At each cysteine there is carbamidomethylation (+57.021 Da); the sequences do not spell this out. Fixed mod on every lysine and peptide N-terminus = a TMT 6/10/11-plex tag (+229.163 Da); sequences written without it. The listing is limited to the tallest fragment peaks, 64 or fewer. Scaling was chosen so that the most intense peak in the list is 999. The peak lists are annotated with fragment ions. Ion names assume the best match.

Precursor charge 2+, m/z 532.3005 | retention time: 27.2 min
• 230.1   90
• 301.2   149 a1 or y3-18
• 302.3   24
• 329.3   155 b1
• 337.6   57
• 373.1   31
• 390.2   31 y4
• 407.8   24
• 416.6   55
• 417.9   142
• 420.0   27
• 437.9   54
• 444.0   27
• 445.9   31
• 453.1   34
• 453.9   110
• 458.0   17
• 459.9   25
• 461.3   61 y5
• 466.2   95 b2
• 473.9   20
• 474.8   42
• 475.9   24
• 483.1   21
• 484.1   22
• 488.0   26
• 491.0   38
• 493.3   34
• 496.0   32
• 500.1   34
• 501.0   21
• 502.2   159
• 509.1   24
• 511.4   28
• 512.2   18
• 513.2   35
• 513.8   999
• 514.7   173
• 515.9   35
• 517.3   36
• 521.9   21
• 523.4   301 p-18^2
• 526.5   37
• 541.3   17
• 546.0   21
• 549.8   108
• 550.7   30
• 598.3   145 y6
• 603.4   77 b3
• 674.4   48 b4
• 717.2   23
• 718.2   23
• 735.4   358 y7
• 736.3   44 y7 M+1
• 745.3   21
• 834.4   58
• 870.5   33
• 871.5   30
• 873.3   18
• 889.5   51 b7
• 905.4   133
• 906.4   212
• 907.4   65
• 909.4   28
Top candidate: VHHAASGR - 99%
Mods: only the fixed ones | Formula: C42[13C]4H75N16[15N]O12 | Mass error: -2.0 ppm | Intensity explained: 31% | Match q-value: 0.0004 | Source protein: Galactose mutarotase (Galm, Q66HG4) | Position in protein: 260-267 | Observed mass: 1062.586 Da

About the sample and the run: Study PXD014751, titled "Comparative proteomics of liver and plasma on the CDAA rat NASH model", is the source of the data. The sample was taken from Rattus norvegicus. The sample: strain: Han Wistar (RjHan:WI); time: 12 weeks on diet; diet: CDAA and CSAA animals mixed in one TMT plex. Digestion of the proteins employed trypsin. Acquired on Orbitrap Fusion Lumos with CID. Fragment m/z values are accurate only to about 0.5.